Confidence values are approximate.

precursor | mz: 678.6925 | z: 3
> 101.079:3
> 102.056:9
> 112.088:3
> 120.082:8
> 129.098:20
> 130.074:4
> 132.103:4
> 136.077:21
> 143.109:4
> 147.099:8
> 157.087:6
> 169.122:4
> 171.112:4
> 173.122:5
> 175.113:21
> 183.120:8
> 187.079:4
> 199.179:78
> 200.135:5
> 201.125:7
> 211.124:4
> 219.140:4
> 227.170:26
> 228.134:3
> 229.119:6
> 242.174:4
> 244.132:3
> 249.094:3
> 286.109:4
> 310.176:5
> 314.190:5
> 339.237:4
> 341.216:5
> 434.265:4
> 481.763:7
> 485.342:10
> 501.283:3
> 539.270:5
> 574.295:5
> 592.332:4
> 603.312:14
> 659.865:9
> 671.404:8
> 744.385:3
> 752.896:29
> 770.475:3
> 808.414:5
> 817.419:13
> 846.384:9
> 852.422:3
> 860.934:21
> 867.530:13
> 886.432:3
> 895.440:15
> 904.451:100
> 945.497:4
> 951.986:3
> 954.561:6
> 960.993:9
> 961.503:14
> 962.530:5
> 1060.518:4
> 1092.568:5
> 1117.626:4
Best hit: LLSSEGELKDQLENFRR
Conf.: 99%
Elemental formula: C87H144N26O30; Calculated monoisotopic mass: 2033.0542 Da; Error: +0.7 ppm; Bonds covered: 10 of 16; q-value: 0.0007; Observed mass: 2033.056 Da
Fragment matches: 102.056 E immonium; 112.088 R-NH3 immonium; 120.082 F immonium; 199.179 a2; 201.125 int. LS; 314.190 y2-NH3; 481.763 y7²⁺; 539.270 y8²⁺; 574.295 y14³⁺; 592.332 y4; 659.865 y10²⁺; 744.385 y12-NH3²⁺; 752.896 y12²⁺; 808.414 y13-H2O²⁺; 817.419 y13²⁺; 852.422 b15²⁺; 860.934 y14²⁺; 895.440 y15-H2O²⁺; 904.451 y15²⁺; 945.497 y7-NH3; 951.986 y16-H2O²⁺; 960.993 y16²⁺; 961.503 y16²⁺+i; 1060.518 y8-NH3

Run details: Material from Solanum tuberosum was analysed. Sample conditions: material: tuber tissue. The proteins were cleaved with trypsin. Source instrument: Q Exactive.